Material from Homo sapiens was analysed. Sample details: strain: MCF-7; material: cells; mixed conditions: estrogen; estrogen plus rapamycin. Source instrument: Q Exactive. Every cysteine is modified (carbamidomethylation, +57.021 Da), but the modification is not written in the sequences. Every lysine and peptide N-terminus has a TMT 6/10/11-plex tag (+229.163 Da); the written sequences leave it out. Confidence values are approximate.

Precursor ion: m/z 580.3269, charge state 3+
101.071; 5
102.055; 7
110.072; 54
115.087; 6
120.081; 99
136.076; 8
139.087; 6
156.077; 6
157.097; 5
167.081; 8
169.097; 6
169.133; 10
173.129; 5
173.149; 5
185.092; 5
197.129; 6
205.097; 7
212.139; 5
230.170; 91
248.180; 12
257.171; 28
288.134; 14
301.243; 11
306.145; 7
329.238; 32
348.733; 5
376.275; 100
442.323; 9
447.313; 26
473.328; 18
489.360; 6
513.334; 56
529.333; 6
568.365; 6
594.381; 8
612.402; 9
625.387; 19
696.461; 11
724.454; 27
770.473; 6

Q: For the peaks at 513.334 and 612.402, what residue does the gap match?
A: The step is 99.068; valine (V) has residue mass 99.068 and matches it.

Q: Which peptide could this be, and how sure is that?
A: VLGS(ph)GVFGTVHK (0.99)

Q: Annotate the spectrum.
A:
imm. H: 110.072
imm. F: 120.081
internal GV: 157.097
internal FG: 205.097
intact tag: 230.170
y2(2+): 257.171
internal FGT-H2O: 288.134
a1: 301.243
internal FGT: 306.145
b1: 329.238
y1: 376.275
b2: 442.323
y2: 513.334
b4-H3PO4: 568.365
y3: 612.402
b5-H3PO4: 625.387
b6-H3PO4: 724.454
y5: 770.473

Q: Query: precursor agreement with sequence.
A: A theoretical m/z of 580.3268 puts the error at +0.2 ppm.

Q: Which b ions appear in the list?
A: b1 and b2.

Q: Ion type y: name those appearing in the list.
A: y1, y2, y3 and y5.

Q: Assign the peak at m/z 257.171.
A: Peak at m/z 257.171, assigned y2(2+): the last 2 residues (HK), charge 2+.